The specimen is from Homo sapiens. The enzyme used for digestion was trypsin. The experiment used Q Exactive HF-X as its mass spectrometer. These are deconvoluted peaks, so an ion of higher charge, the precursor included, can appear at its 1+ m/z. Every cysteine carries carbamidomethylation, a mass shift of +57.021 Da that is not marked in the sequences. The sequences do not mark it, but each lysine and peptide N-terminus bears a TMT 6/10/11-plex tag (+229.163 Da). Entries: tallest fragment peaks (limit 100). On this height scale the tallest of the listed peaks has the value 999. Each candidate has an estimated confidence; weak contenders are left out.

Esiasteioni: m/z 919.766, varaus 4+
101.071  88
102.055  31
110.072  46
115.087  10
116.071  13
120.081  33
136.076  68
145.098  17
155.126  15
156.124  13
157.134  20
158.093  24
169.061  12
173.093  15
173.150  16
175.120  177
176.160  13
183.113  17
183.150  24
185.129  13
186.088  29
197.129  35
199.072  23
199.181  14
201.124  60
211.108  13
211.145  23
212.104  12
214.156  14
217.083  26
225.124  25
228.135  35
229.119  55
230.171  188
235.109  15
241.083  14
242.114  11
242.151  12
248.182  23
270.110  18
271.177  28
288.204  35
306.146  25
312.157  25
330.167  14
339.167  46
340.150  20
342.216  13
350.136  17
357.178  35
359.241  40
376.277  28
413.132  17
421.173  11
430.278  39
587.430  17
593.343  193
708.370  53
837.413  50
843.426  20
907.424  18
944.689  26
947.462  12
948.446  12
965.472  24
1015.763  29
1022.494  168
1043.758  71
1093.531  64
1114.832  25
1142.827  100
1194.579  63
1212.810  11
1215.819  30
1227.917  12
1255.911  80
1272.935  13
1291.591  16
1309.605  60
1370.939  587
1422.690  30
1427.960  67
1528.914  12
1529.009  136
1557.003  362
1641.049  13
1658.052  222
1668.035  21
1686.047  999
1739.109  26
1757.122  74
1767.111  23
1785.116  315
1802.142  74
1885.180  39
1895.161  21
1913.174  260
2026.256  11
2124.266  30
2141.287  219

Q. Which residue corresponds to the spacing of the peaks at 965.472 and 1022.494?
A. Delta = 57.022; match: glycine (G) (residue mass 57.021).

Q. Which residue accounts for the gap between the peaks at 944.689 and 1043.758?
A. A difference of 99.069 is observed; it matches valine (V), residue mass 99.068.

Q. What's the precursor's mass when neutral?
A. 3675.035 Da = 4 × (m/z − 1.00728).

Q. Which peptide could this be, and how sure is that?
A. KKVVLDGEEVQIDILDTAGQEDYAAIR
Posterior probability: 99%
Could also be: n/a

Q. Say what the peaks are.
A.
ion	m/z
b(9)	1686.047
b(6)	1370.939
b(8)	1557.003
b(10)	1785.116
b(11)	1913.174
a(9)	1658.052
b(13)	2141.287
y(5)	593.343
tag ion	230.171
y(1)	175.120
y(9)	1022.494
a(8)	1529.009
b(4)	1142.827
immonium Q	101.071
b(5)	1255.911
a(10)	1757.122
b(3)	1043.758
immonium Y	136.076
b(7)	1427.960
y(10)	1093.531
y(11)	1194.579
y(12)	1309.605
LD-CO internal	201.124
LD internal	229.119
y(6)	708.370
y(7)	837.413
EVQ-H2O internal	339.167
y(3)	359.241
a(11)	1885.180
y(4)	430.278
VQ internal	228.135
y(2)	288.204
EVQ internal	357.178
immonium E	102.055
b(13)-NH3	2124.266
y(13)	1422.690
a(3)	1015.763
GQ internal	186.088
y(2)-NH3	271.177
b(2)	944.689
DT internal	217.083
LDT-H2O internal	312.157
YAA internal	306.146
a(4)	1114.832
y(1)-NH3	158.093
y(8)	965.472
b(10)-H2O	1767.111
DT-H2O internal	199.072
b(9)-H2O	1668.035
b(11)-H2O	1895.161
AI-CO internal	157.134
TA-CO internal	145.098
b(1)	587.430
DYA internal	350.136
y(12)-H2O	1291.591
YA internal	235.109
TA internal	173.093
LDT internal	330.167
QI-CO internal	214.156
AI internal	185.129
y(3)-NH3	342.216
a(5)	1227.917
QI internal	242.151
y(8)-NH3	948.446
y(8)-H2O	947.462
b(12)	2026.256
DYAA internal	421.173

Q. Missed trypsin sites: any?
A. Total missed: 2 (after K1 and K2).

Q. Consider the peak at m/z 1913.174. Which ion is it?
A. That's b(11) at m/z 1913.174, in other words the first 11 residues (KKVVLDGEEVQ), charge 1+.

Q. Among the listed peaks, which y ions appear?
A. y1, y2, y3, y4, y5, y6, y7, y8, y9, y10, y11, y12 and y13.

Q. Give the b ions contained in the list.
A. b1, b2, b3, b4, b5, b6, b7, b8, b9, b10, b11, b12 and b13.